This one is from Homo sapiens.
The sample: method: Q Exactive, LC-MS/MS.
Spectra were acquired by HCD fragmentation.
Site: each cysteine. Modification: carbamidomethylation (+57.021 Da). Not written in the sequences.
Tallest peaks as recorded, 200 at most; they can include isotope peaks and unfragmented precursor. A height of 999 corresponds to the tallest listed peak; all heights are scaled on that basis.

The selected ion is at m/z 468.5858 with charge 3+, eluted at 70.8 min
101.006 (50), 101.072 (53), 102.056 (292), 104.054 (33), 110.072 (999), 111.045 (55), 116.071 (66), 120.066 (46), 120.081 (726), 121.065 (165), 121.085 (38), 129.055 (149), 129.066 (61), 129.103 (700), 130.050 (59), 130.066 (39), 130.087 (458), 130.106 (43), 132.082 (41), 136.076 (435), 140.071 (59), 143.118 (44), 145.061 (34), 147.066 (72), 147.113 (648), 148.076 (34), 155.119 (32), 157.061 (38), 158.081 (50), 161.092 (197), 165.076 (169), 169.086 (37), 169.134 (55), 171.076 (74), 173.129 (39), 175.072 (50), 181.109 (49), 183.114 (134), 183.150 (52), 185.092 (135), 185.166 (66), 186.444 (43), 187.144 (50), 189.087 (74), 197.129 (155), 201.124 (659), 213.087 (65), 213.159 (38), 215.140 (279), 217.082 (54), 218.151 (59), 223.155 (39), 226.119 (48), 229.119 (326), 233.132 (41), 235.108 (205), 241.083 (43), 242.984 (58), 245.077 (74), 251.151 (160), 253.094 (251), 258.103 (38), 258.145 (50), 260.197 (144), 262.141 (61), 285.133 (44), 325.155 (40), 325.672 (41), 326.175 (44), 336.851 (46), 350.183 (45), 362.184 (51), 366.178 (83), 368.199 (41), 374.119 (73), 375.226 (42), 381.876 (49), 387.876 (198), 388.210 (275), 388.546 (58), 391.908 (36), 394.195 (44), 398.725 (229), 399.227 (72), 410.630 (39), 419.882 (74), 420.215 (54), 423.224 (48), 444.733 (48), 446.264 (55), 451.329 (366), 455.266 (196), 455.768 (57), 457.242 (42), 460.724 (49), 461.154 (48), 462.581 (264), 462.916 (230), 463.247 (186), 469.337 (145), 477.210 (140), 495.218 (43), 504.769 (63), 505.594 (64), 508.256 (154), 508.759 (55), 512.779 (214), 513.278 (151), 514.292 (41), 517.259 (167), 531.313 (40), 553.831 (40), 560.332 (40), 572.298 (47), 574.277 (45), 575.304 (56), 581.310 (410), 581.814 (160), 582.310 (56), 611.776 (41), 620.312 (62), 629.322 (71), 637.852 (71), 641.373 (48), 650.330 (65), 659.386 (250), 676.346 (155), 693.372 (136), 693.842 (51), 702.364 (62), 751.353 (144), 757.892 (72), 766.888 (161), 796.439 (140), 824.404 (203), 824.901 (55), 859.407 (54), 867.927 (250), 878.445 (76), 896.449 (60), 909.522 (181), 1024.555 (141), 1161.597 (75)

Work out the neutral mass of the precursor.
The calculation (m/z − 1.00728) × 3 returns 1402.736 Da.

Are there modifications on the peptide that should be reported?
No, none.

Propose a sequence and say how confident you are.
EIHDLHQRIDK
Estimated probability: 99%
Also possible: none in contention

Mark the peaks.
147.11 -> y1, 262.14 -> y2, 375.23 -> y3, 659.39 -> y5, 796.44 -> y6, 398.73 -> y6 2+, 909.52 -> y7, 455.27 -> y7 2+, 1024.56 -> y8, 512.78 -> y8 2+, 1161.60 -> y9, 581.31 -> y9 2+, 387.88 -> y9 3+, 637.85 -> y10 2+, 495.22 -> b4, 629.32 -> b10 2+, 129.10 -> y1-H2O, 130.09 -> y1-NH3, 514.29 -> y4-NH3, 641.37 -> y5-H2O, 446.26 -> y7-H2O 2+, 572.30 -> y9-H2O 2+, 362.18 -> b3-H2O, 477.21 -> b4-H2O, 620.31 -> b10-H2O 2+, 102.06 -> a1, 215.14 -> a2, 462.58 -> p-H2O 3+, 366.18 -> int IHD, 513.28 -> int QRID, 101.07 -> imm(Q), 110.07 -> imm(H), 388.21 -> y9 3+ 13C, 388.55 -> y9 3+ 13C2, 399.23 -> y6 2+ 13C, 455.77 -> y7 2+ 13C, 462.92 -> p-H2O 3+ 13C, 463.25 -> p-H2O 3+ 13C2, 581.81 -> y9 2+ 13C